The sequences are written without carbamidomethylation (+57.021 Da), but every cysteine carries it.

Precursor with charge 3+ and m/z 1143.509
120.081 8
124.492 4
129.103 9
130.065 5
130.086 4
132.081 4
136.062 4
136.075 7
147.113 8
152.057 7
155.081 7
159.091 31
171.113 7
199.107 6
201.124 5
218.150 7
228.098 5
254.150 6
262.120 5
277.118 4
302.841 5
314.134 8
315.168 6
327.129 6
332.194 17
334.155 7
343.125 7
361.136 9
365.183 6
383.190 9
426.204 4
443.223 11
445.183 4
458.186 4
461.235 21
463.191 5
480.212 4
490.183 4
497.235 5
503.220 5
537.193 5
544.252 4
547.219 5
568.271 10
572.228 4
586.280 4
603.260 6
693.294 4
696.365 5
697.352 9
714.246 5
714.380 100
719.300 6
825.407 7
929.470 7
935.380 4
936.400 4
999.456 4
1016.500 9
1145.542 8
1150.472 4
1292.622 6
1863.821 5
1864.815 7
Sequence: GSTDIEFWVGETGWPTDGSNFESSQPGVENAK (confidence 90%)
PTMs: none
Matched intensity: 77%
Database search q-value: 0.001
Protein: glucan 1,3-beta-glucosidase (BGL2, A0A8X7NKE2)
Protein's organism: Candida parapsilosis
Order taken from the database: G1-D4, I5-E6, F7-W8, V9-W14, P15-N20, S24-Q25, P26-V28
Fragment matches: imm. F at 120.081, y1-18 at 129.103, y1-17 at 130.086, y1 at 147.113, int(PG) at 155.081, imm. W at 159.091, int(PT-28) at 171.113, int(PT) at 199.107, y2-17 at 201.124, y2 at 218.150, b3-18 at 228.098, int(PGV) at 254.150, int(NF) at 262.120, int(EF) at 277.118, int(PTD) at 314.134, y3-17 at 315.168, y3 at 332.194, int(FW) at 334.155, b4-18 at 343.125, b4 at 361.136, int(PGVE) at 383.190, y4-18 at 443.223, int(PTDGS) at 458.186, y4 at 461.235, int(PGVEN) at 497.235, int(PGVENA) at 568.271, int(PTDGSN) at 572.228, b6 at 603.260, y7-18 at 696.365, y7-17 at 697.352, y7 at 714.380, y8-17 at 825.407, y9 at 929.470, b8 at 936.400, y10 at 1016.500, y11 at 1145.542, y12 at 1292.622, y18 at 1863.821, y18 13C at 1864.815

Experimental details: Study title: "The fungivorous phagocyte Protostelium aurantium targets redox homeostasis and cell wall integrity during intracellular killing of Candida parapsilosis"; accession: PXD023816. Organisms in this study: Lodderomyces parapsilosis and Planoprotostelium fungivorum. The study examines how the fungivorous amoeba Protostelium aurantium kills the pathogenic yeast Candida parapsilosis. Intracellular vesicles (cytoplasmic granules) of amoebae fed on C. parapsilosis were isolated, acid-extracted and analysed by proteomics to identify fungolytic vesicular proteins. Amoebae sonicated; granule-enriched pellet extracted with 2% acetic acid, concentrated (10 kDa filter), reduced, alkylated, precipitated, trypsin/LysC digested; nano-LC (Acclaim PepMap C18, 50 cm) on Q Exactive HF, positive mode, data-dependent Top15 HCD. Sample details: material: amoeba trophozoite cytoplasmic granules; medium: 2 mM phosphate buffer with Candida parapsilosis as food; extract: 2% acetic acid extract of membrane pellet, 10 kDa concentrated. Digestion: trypsin. The instrument in this experiment was Q Exactive HF.